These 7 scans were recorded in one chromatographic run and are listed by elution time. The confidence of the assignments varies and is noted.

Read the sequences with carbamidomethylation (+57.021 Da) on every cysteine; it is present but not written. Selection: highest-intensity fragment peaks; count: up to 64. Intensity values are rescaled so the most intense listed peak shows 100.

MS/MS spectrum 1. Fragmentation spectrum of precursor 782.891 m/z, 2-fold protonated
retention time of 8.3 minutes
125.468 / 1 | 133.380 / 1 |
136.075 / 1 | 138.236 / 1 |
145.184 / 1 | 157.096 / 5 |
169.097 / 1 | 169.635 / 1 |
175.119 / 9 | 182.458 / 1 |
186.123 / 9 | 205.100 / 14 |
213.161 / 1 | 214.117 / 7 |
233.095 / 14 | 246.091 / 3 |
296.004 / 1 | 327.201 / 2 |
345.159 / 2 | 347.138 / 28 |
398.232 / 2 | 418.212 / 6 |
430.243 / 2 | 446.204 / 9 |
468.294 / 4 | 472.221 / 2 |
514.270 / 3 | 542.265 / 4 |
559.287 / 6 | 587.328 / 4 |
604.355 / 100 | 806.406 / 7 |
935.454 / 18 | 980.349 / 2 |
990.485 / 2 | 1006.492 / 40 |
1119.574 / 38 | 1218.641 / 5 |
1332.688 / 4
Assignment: TMNVLAESDPGFKR
Match confidence: high, 99%
Molecular formula: C67H109N19O22S
Explained intensity: 92%
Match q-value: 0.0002
Labelled peaks:
125.468 / 1 [?] | 133.380 / 1 [?] |
136.075 / 1 [?] | 138.236 / 1 [?] |
145.184 / 1 [?] | 157.096 / 5 [?] |
169.097 / 1 [?] | 169.635 / 1 [?] |
175.119 / 9 [y1] | 182.458 / 1 [?] |
186.123 / 9 [internal NV-CO] | 205.100 / 14 [a2] |
213.161 / 1 [internal VL] | 214.117 / 7 [internal NV] |
233.095 / 14 [b2] | 246.091 / 3 [internal MN] |
296.004 / 1 [?] | 327.201 / 2 [internal NVL] |
345.159 / 2 [internal MNV] | 347.138 / 28 [b3] |
398.232 / 2 [?] | 418.212 / 6 [a4] |
430.243 / 2 [internal PGFK] | 446.204 / 9 [b4] |
468.294 / 4 [?] | 472.221 / 2 [?] |
514.270 / 3 [?] | 542.265 / 4 [b5-NH3] |
559.287 / 6 [b5] | 587.328 / 4 [y5-NH3] |
604.355 / 100 [y5] | 806.406 / 7 [y7] |
935.454 / 18 [y8] | 980.349 / 2 [?] |
990.485 / 2 [?] | 1006.492 / 40 [y9] |
1119.574 / 38 [y10] | 1218.641 / 5 [y11] |
1332.688 / 4 [y12]

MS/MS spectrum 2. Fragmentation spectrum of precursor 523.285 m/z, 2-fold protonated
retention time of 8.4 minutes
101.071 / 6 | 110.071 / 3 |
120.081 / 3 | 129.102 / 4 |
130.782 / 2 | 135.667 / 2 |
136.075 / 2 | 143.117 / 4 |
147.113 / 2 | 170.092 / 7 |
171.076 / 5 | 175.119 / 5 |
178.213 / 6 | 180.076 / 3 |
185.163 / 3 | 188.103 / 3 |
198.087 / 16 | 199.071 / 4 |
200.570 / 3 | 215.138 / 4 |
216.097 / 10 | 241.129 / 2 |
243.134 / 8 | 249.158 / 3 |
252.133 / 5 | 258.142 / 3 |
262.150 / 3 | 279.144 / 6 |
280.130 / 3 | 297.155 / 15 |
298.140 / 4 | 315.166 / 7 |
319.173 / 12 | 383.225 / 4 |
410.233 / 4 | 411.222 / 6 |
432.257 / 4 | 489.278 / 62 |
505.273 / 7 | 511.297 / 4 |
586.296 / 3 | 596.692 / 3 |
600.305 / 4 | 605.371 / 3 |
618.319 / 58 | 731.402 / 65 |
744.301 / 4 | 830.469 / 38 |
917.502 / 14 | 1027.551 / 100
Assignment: QSVLEGLGSR
Match confidence: high, 99%
Molecular formula: C43H76N14O16
Explained intensity: 64%
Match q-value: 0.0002
Labelled peaks:
101.071 / 6 [a1] | 110.071 / 3 [?] |
120.081 / 3 [?] | 129.102 / 4 [?] |
130.782 / 2 [?] | 135.667 / 2 [?] |
136.075 / 2 [?] | 143.117 / 4 [?] |
147.113 / 2 [?] | 170.092 / 7 [?] |
171.076 / 5 [?] | 175.119 / 5 [y1] |
178.213 / 6 [?] | 180.076 / 3 [?] |
185.163 / 3 [?] | 188.103 / 3 [a2] |
198.087 / 16 [b2-H2O] | 199.071 / 4 [b2-NH3] |
200.570 / 3 [?] | 215.138 / 4 [internal LE-CO] |
216.097 / 10 [b2] | 241.129 / 2 [?] |
243.134 / 8 [internal LE] | 249.158 / 3 [?] |
252.133 / 5 [?] | 258.142 / 3 [internal LGS] |
262.150 / 3 [y2] | 279.144 / 6 [?] |
280.130 / 3 [?] | 297.155 / 15 [b3-H2O] |
298.140 / 4 [b3-NH3] | 315.166 / 7 [b3] |
319.173 / 12 [y3] | 383.225 / 4 [?] |
410.233 / 4 [?] | 411.222 / 6 [b4-NH3] |
432.257 / 4 [y4] | 489.278 / 62 [y5] |
505.273 / 7 [?] | 511.297 / 4 [?] |
586.296 / 3 [?] | 596.692 / 3 [?] |
600.305 / 4 [y6-H2O] | 605.371 / 3 [?] |
618.319 / 58 [y6] | 731.402 / 65 [y7] |
744.301 / 4 [?] | 830.469 / 38 [y8] |
917.502 / 14 [y9] | 1027.551 / 100 [?]

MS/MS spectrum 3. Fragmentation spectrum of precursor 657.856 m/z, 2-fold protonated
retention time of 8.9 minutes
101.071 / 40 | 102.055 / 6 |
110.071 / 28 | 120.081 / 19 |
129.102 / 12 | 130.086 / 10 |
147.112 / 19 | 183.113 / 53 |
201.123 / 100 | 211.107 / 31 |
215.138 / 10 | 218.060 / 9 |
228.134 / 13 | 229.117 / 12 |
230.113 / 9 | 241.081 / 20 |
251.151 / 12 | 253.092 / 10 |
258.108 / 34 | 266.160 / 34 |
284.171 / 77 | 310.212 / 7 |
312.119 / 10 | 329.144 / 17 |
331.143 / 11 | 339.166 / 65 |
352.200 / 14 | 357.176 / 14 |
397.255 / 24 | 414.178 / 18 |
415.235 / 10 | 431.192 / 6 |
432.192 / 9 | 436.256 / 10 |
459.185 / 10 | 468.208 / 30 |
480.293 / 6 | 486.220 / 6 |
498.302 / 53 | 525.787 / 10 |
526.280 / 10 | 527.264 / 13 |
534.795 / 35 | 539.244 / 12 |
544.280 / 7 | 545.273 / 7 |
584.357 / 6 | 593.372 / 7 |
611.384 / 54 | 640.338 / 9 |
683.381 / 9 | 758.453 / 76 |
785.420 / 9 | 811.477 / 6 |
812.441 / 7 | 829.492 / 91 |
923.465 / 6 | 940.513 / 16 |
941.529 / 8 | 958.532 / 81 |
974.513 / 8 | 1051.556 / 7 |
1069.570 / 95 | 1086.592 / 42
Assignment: EVQEAFLTLHK
Match confidence: high, 99%
Molecular formula: C60H95N15O18
Explained intensity: 79%
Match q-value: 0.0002
Labelled peaks:
101.071 / 40 [imm(Q)] | 102.055 / 6 [a1] |
110.071 / 28 [imm(H)] | 120.081 / 19 [imm(F)] |
129.102 / 12 [y1-H2O] | 130.086 / 10 [y1-NH3] |
147.112 / 19 [y1] | 183.113 / 53 [?] |
201.123 / 100 [a2] | 211.107 / 31 [b2-H2O] |
215.138 / 10 [internal LT] | 218.060 / 9 [?] |
228.134 / 13 [internal VQ] | 229.117 / 12 [b2] |
230.113 / 9 [internal QE-CO] | 241.081 / 20 [?] |
251.151 / 12 [internal LH] | 253.092 / 10 [?] |
258.108 / 34 [internal QE] | 266.160 / 34 [y2-H2O] |
284.171 / 77 [y2] | 310.212 / 7 [?] |
312.119 / 10 [?] | 329.144 / 17 [internal QEA] |
331.143 / 11 [?] | 339.166 / 65 [b3-H2O] |
352.200 / 14 [internal TLH] | 357.176 / 14 [b3] |
397.255 / 24 [y3] | 414.178 / 18 [?] |
415.235 / 10 [?] | 431.192 / 6 [?] |
432.192 / 9 [?] | 436.256 / 10 [?] |
459.185 / 10 [?] | 468.208 / 30 [b4-H2O] |
480.293 / 6 [y4-H2O] | 486.220 / 6 [b4] |
498.302 / 53 [y4] | 525.787 / 10 [?] |
526.280 / 10 [?] | 527.264 / 13 [?] |
534.795 / 35 [y9-H2O++] | 539.244 / 12 [b5-H2O] |
544.280 / 7 [?] | 545.273 / 7 [?] |
584.357 / 6 [?] | 593.372 / 7 [y5-H2O] |
611.384 / 54 [y5] | 640.338 / 9 [?] |
683.381 / 9 [?] | 758.453 / 76 [y6] |
785.420 / 9 [?] | 811.477 / 6 [y7-H2O] |
812.441 / 7 [?] | 829.492 / 91 [y7] |
923.465 / 6 [?] | 940.513 / 16 [?] |
941.529 / 8 [?] | 958.532 / 81 [y8] |
974.513 / 8 [?] | 1051.556 / 7 [?] |
1069.570 / 95 [y9-NH3] | 1086.592 / 42 [y9]

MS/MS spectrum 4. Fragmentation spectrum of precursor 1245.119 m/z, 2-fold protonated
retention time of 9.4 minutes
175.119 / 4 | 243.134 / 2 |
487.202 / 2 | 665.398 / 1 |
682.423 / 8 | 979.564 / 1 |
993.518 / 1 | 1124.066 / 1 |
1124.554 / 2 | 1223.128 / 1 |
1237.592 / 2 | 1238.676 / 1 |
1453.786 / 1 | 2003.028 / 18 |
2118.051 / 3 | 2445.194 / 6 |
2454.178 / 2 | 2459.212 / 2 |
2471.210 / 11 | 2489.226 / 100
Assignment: LEEDINSSMTNSTAASRPPVTLR
Match confidence: low, 60%
Labelled peaks:
175.119 / 4 [y1] | 243.134 / 2 [b2] |
487.202 / 2 [b4] | 665.398 / 1 [y6-NH3] |
682.423 / 8 [y6] | 979.564 / 1 [y9-NH3] |
993.518 / 1 [?] | 1124.066 / 1 [?] |
1124.554 / 2 [?] | 1223.128 / 1 [?] |
1237.592 / 2 [?] | 1238.676 / 1 [y12-NH3] |
1453.786 / 1 [?] | 2003.028 / 18 [y19] |
2118.051 / 3 [y20] | 2445.194 / 6 [?] |
2454.178 / 2 [?] | 2459.212 / 2 [?] |
2471.210 / 11 [?] | 2489.226 / 100 [parent]

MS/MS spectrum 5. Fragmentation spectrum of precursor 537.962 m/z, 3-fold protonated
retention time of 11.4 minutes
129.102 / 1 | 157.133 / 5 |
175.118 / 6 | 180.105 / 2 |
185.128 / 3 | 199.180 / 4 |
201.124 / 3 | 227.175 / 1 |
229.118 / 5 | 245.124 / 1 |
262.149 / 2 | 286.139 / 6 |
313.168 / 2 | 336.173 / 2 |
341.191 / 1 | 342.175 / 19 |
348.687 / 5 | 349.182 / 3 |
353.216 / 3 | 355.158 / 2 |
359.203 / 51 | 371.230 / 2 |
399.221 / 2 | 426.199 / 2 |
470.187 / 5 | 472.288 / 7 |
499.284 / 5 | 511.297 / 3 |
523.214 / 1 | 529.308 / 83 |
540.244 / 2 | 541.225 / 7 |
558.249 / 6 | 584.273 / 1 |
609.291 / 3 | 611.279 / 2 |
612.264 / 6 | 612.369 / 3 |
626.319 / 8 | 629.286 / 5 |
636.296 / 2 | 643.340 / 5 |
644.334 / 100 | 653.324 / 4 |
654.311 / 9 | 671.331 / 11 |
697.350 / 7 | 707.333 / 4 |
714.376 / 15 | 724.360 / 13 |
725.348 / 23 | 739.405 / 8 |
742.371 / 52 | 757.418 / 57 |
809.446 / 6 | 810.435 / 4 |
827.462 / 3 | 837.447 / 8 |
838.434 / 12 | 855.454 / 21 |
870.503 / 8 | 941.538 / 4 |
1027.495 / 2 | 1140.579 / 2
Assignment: QDKDAIAILDGIPSR
Match confidence: high, 99%
Molecular formula: C69H118N20O24
Explained intensity: 90%
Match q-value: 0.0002
Labelled peaks:
129.102 / 1 [?] | 157.133 / 5 [internal AI-CO] |
175.118 / 6 [y1] | 180.105 / 2 [y3++] |
185.128 / 3 [internal AI] | 199.180 / 4 [internal IL-CO] |
201.124 / 3 [internal LD-CO] | 227.175 / 1 [internal IL] |
229.118 / 5 [internal LD] | 245.124 / 1 [y2-NH3] |
262.149 / 2 [y2] | 286.139 / 6 [internal LDG] |
313.168 / 2 [?] | 336.173 / 2 [b6++] |
341.191 / 1 [y3-H2O] | 342.175 / 19 [y3-NH3] |
348.687 / 5 [?] | 349.182 / 3 [?] |
353.216 / 3 [?] | 355.158 / 2 [b3-NH3] |
359.203 / 51 [y3] | 371.230 / 2 [?] |
399.221 / 2 [internal ILDG] | 426.199 / 2 [?] |
470.187 / 5 [b4-NH3] | 472.288 / 7 [y4] |
499.284 / 5 [?] | 511.297 / 3 [y5-H2O] |
523.214 / 1 [?] | 529.308 / 83 [y5] |
540.244 / 2 [b5-H2O] | 541.225 / 7 [b5-NH3] |
558.249 / 6 [b5] | 584.273 / 1 [?] |
609.291 / 3 [?] | 611.279 / 2 [?] |
612.264 / 6 [?] | 612.369 / 3 [?] |
626.319 / 8 [y6-H2O] | 629.286 / 5 [?] |
636.296 / 2 [?] | 643.340 / 5 [a6] |
644.334 / 100 [y6] | 653.324 / 4 [b6-H2O] |
654.311 / 9 [b6-NH3] | 671.331 / 11 [b6] |
697.350 / 7 [?] | 707.333 / 4 [?] |
714.376 / 15 [a7] | 724.360 / 13 [b7-H2O] |
725.348 / 23 [b7-NH3] | 739.405 / 8 [y7-H2O] |
742.371 / 52 [b7] | 757.418 / 57 [y7] |
809.446 / 6 [?] | 810.435 / 4 [?] |
827.462 / 3 [a8] | 837.447 / 8 [b8-H2O] |
838.434 / 12 [b8-NH3] | 855.454 / 21 [b8] |
870.503 / 8 [y8] | 941.538 / 4 [y9] |
1027.495 / 2 [?] | 1140.579 / 2 [b11]

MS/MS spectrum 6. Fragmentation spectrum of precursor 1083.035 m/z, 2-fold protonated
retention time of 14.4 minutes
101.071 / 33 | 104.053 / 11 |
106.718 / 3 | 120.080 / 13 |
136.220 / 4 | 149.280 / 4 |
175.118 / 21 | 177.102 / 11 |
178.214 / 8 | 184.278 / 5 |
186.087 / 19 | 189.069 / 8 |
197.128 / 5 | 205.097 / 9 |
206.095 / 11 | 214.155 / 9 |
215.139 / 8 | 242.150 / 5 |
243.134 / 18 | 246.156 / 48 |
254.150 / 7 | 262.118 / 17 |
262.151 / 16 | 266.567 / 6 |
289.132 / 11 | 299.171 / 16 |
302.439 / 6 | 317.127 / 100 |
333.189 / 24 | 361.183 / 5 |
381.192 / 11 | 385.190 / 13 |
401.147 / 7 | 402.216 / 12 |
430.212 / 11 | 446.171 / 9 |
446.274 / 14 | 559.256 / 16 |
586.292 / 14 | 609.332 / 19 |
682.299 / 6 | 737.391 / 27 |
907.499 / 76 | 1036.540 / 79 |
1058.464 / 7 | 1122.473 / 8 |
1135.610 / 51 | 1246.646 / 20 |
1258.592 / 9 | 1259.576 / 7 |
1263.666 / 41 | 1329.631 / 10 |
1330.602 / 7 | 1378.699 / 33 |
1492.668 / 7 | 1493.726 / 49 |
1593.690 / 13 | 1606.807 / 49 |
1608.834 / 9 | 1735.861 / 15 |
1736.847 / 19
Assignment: MGQIEIDDQVEGLQYLASR
Match confidence: high, 99%
Molecular formula: C92H149N25O33S
Explained intensity: 72%
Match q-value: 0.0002
Labelled peaks:
101.071 / 33 [imm(Q)] | 104.053 / 11 [imm(M)] |
106.718 / 3 [?] | 120.080 / 13 [?] |
136.220 / 4 [?] | 149.280 / 4 [?] |
175.118 / 21 [y1] | 177.102 / 11 [?] |
178.214 / 8 [?] | 184.278 / 5 [?] |
186.087 / 19 [internal GQ] | 189.069 / 8 [b2] |
197.128 / 5 [?] | 205.097 / 9 [?] |
206.095 / 11 [?] | 214.155 / 9 [internal QI-CO] |
215.139 / 8 [internal IE-CO] | 242.150 / 5 [internal QI] |
243.134 / 18 [internal IE] | 246.156 / 48 [?] |
254.150 / 7 [?] | 262.118 / 17 [?] |
262.151 / 16 [y2] | 266.567 / 6 [?] |
289.132 / 11 [a3] | 299.171 / 16 [internal GQI] |
302.439 / 6 [?] | 317.127 / 100 [b3] |
333.189 / 24 [y3] | 361.183 / 5 [?] |
381.192 / 11 [?] | 385.190 / 13 [?] |
401.147 / 7 [?] | 402.216 / 12 [a4] |
430.212 / 11 [b4] | 446.171 / 9 [?] |
446.274 / 14 [y4] | 559.256 / 16 [b5] |
586.292 / 14 [?] | 609.332 / 19 [y5] |
682.299 / 6 [?] | 737.391 / 27 [y6] |
907.499 / 76 [y8] | 1036.540 / 79 [y9] |
1058.464 / 7 [?] | 1122.473 / 8 [?] |
1135.610 / 51 [y10] | 1246.646 / 20 [y11-NH3] |
1258.592 / 9 [?] | 1259.576 / 7 [?] |
1263.666 / 41 [y11] | 1329.631 / 10 [?] |
1330.602 / 7 [?] | 1378.699 / 33 [y12] |
1492.668 / 7 [?] | 1493.726 / 49 [y13] |
1593.690 / 13 [?] | 1606.807 / 49 [y14] |
1608.834 / 9 [?] | 1735.861 / 15 [y15] |
1736.847 / 19 [?]

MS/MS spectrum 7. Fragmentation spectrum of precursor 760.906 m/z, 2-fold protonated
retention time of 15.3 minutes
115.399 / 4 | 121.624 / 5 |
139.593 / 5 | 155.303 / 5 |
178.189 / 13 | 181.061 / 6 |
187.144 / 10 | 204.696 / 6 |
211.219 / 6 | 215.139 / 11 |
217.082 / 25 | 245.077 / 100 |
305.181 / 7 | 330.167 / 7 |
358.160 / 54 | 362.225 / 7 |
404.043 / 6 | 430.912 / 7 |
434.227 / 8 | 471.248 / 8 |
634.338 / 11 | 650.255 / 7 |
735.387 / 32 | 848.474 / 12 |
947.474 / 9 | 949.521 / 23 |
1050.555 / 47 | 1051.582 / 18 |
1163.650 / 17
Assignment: DELLTTLTSLEGTK
Match confidence: high, 99%
Molecular formula: C65H113N15O26
Explained intensity: 78%
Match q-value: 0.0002
Labelled peaks:
115.399 / 4 [?] | 121.624 / 5 [?] |
139.593 / 5 [?] | 155.303 / 5 [?] |
178.189 / 13 [?] | 181.061 / 6 [?] |
187.144 / 10 [internal LT-CO] | 204.696 / 6 [?] |
211.219 / 6 [?] | 215.139 / 11 [internal LT] |
217.082 / 25 [a2] | 245.077 / 100 [b2] |
305.181 / 7 [y3] | 330.167 / 7 [a3] |
358.160 / 54 [b3] | 362.225 / 7 [?] |
404.043 / 6 [?] | 430.912 / 7 [?] |
434.227 / 8 [y4] | 471.248 / 8 [b4] |
634.338 / 11 [y6] | 650.255 / 7 [?] |
735.387 / 32 [y7] | 848.474 / 12 [y8] |
947.474 / 9 [?] | 949.521 / 23 [y9] |
1050.555 / 47 [y10] | 1051.582 / 18 [?] |
1163.650 / 17 [y11]

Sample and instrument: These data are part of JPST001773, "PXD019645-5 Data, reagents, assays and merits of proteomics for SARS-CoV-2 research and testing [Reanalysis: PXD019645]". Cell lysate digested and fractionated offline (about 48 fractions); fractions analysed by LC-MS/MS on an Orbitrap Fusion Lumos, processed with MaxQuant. The enzyme used for digestion was trypsin. The mass spectrometer was Orbitrap Fusion Lumos.